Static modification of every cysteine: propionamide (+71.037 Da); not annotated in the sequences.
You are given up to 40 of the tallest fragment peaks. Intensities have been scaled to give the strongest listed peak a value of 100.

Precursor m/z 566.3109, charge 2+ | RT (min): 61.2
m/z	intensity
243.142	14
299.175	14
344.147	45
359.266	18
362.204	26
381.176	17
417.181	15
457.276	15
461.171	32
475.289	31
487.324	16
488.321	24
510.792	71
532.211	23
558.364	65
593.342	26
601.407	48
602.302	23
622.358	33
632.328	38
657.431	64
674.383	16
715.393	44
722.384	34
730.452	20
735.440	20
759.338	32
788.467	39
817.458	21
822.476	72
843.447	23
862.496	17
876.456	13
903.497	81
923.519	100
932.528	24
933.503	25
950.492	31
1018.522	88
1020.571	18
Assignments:
359.266 y3 +VLK
487.324 y4 +Q
558.364 y5 +A
657.431 y6 +V
788.467 y7 +M
903.497 y8 +D
1018.522 y9 +D
344.147 b3 +IDD
299.175 internal VAQ
417.181 internal DMVA
461.171 internal DDMV
Possible peptides:
* IDDMVAQVLK: firm, 99%
PTMs: none | Elemental formula: C49H86N12O16S | Calculated mass: 1130.6005 Da | Precursor mass error: +5.9 ppm | Bonds covered: 7 of 9 | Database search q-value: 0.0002 | Taxon: Homo sapiens | Neutral mass: 1130.607 Da | Termini: one end was not made by the enzyme

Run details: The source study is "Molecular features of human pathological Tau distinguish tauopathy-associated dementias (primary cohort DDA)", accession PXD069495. The origin of the sample is Homo sapiens. The sample: material: cerebral cortex; clinical group: Alzheimer disease; extract: sarkosyl-insoluble fraction. For digestion, trypsin was used. For these measurements the instrument was timsTOF Pro.